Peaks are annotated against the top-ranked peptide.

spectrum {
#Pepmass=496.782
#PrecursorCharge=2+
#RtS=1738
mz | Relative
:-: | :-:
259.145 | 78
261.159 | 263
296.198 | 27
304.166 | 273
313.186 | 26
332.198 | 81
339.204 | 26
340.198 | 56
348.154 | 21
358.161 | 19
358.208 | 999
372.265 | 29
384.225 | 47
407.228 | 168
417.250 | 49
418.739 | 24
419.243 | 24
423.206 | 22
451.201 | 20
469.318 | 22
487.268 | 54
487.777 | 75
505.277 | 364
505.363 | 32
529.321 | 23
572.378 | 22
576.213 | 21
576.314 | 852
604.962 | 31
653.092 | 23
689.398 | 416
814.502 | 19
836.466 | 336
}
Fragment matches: y3 +GGK at 261.159 | y4 +P at 358.208 | y5 +F at 505.277 | y6 +A at 576.314 | y7 +L at 689.398 | y8 +F at 836.466 | y8^2 at 418.739 | b3 +GVF at 304.166 | b4 +L at 417.250 | y4-18 at 340.198 | p-18^2 at 487.777 | FLA internal at 332.198 | y8^2 M+1 at 419.243
Shortlist:
#1 GVFLAFPGGK 0.99
Modifications: none | Elemental formula: C49H73N11O11 | Intensity explained: 84% | Backbone bonds with an ion: 6 of 9 | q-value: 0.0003 | From protein: Ribosomal protein S1 family protein (MXAN_3559, Q1D6H1) | Position in protein: 455-464 | Species: Myxococcus xanthus | Residues the ladder does not order: G1-V2, G8-K10

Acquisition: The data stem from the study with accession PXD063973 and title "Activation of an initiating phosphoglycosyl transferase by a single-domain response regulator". Sample species: Myxococcus xanthus DK 1622. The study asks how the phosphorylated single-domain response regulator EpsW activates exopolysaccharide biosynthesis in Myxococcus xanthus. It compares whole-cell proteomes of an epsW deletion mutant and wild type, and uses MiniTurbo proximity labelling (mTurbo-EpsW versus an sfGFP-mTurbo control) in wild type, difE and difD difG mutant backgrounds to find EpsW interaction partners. Sample details: strain: DK1622 background; material: cells. Digested with trypsin. Instrument: Orbitrap Exploris 480 (fragmentation by HCD).